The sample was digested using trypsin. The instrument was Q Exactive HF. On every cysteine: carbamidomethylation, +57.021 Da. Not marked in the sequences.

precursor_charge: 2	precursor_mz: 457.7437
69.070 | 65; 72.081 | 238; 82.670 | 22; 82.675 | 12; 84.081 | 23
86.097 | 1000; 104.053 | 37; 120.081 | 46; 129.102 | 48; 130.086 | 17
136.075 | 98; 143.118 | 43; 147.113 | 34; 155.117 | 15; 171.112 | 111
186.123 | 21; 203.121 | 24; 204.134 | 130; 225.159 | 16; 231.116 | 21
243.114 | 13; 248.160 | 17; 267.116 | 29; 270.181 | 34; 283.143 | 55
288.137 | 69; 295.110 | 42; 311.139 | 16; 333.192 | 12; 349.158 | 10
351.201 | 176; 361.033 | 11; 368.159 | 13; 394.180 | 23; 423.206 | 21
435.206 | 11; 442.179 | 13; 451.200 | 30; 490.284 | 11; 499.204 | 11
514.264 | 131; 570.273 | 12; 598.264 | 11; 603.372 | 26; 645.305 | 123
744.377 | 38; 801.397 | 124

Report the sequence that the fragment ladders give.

Neutral mass 913.473 Da (precursor m/z 457.7437, 2+).

y ions read from the C-terminal end; the starting point is water plus a proton (19.018):
y1 147.113: +128.095 = K
y2 204.134: +57.021 = G
y3 351.201: +147.067 = F
y4 514.264: +163.063 = Y
y5 645.305: +131.041 = M
y6 744.377: +99.072 = V
y7 801.397: +57.020 = G
MH+ minus the last y ion: 113.08 = L/I

Stepping through the b ions from the N-terminus, beginning from a proton (1.007):
b2 171.112: +170.105 = a gap consistent with A + V, or G + L/I
b3 270.181: +99.069 = V

Matched to IGVMYFGK, 913.473 Da calc. These steps cannot tell L from I.

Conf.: confident, 99%
Peaks accounted for: 86.097 (imm(L/I)), 72.081 (imm(V)), 351.201 (y_3), 514.264 (y_4), 204.134 (y_2), 801.397 (y_7), 645.305 (y_5), 171.112 (b_2), 136.075 (imm(Y)), 288.137 (int GVM), 283.143 (int YF-CO), 129.102 (y_1-H2O), 120.081 (imm(F)), 143.118 (a_2), 295.110 (int MY), 744.377 (y_6), 104.053 (imm(M)), 270.181 (b_3), 147.113 (y_1), 451.200 (int GVMY), 267.116 (int MY-CO), 203.121 (int VM-CO), 394.180 (int VMY), 84.081 (imm(K-NH3)), 231.116 (int VM), 186.123 (y_2-H2O), 130.086 (y_1-NH3), 311.139 (int YF), 442.179 (int MYF), 368.159 (int YFG), 333.192 (y_3-H2O), 499.204 (int MYFG)